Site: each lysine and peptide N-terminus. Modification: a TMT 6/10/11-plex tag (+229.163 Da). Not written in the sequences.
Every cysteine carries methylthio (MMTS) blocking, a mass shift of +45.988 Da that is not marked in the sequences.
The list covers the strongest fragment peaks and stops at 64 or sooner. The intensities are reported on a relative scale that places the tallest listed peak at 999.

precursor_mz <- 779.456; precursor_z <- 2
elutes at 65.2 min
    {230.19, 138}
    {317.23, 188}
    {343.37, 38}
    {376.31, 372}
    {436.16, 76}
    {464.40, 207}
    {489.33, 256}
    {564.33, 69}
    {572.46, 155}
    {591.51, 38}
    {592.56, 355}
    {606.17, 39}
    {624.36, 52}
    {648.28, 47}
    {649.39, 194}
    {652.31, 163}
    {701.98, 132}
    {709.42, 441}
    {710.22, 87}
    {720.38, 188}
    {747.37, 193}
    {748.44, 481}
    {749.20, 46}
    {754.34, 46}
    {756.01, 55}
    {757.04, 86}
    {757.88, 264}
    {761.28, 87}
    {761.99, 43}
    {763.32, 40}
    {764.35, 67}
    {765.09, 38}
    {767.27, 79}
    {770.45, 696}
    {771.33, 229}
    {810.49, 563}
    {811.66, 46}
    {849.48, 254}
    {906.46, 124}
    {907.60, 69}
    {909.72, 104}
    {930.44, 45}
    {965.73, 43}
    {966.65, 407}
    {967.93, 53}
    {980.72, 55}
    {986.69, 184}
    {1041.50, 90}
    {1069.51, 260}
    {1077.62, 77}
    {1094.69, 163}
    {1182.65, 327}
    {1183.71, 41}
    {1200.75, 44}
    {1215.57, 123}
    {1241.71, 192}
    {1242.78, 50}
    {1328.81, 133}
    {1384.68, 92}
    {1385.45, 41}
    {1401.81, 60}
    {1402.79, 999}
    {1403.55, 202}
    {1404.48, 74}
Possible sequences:
1. SFQGVTGYLK [firm]
Modified residues: only the fixed ones
Chemical formula: C67[13C]8H118N14[15N]2O19
Monoisotopic mass: 1556.8968 Da
Bonds covered: 9 of 9
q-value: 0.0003
Protein's organism: Homo sapiens
Order taken from the database: none
What each peak is: y1 at 376.31; y2 at 489.33; y3 at 652.31; y4 at 709.42; y5 at 810.49; y6 at 909.72; y7 at 966.65; y8 at 1094.69; y9 at 1241.71; b1 at 317.23; b2 at 464.40; b4 at 649.39; b5 at 748.44; b6 at 849.48; b7 at 906.46; b8 at 1069.51; b9 at 1182.65; y8-17 at 1077.62; a2 at 436.16; a3 at 564.33; precursor-18(2+) at 770.45; y5 iso1 at 811.66; b7 iso1 at 907.60; b9 iso1 at 1183.71; y9 iso1 at 1242.78

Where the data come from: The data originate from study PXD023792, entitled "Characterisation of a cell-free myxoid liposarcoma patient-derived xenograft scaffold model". Taxon: Homo sapiens. Decellularised scaffolds were homogenised, lysed in SDS/TEAB, reduced, alkylated (MMTS) and trypsin-digested by FASP, then TMT-labelled and analysed by LC-MS/MS on an Orbitrap Fusion. Sample conditions: material: decellularised tumour scaffold; clinical group: myxoid liposarcoma. Digestion was done with trypsin. Tandem mass spectra were obtained on Orbitrap Fusion by means of CID fragmentation. The fragment scans are low resolution (about ±0.5 m/z).